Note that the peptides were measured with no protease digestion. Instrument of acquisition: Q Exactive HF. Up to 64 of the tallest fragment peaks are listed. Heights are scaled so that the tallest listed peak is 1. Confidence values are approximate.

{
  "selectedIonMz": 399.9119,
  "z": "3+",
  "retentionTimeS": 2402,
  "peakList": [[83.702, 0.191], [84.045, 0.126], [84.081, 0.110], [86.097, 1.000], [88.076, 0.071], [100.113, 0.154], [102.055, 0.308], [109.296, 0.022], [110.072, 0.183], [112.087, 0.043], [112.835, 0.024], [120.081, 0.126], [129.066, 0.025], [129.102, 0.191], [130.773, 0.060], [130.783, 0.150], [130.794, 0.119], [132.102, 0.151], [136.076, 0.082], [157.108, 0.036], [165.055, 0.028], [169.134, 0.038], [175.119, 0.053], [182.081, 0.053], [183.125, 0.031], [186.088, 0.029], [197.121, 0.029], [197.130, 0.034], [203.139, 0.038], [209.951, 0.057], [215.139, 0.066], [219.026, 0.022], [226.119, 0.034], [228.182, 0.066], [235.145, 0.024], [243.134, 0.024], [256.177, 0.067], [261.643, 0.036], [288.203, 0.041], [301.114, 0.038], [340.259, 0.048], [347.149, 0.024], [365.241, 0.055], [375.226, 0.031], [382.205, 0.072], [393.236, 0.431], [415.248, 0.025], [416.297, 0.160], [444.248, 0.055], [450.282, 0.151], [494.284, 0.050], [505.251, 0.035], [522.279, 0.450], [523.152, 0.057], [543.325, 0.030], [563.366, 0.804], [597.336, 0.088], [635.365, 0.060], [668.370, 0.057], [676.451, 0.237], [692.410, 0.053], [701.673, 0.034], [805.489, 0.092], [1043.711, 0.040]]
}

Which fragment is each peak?
132.102 = y1 | 288.203 = y2 | 416.297 = y3 | 563.366 = y4 | 676.451 = y5 | 805.489 = y6 | 256.177 = b2 | 393.236 = b3 | 197.121 = b3^2 | 522.279 = b4 | 261.643 = b4^2 | 635.365 = b5 | 120.081 = b2-NH3^2 | 375.226 = b3-H2O | 505.251 = b4-NH3 | 228.182 = a2 | 365.241 = a3 | 494.284 = a4 | 215.139 = int. EI-CO | 243.134 = int. EI | 84.045 = imm(E-H2O) | 84.081 = imm(K-NH3) | 86.097 = imm(L/I) | 102.055 = imm(E) | 110.072 = imm(H) | 112.087 = imm(R-NH3)

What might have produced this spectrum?
RVHEIFKRI
Confidence: 99%

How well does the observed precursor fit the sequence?
The expected m/z is 399.9120, making the error -0.3 ppm.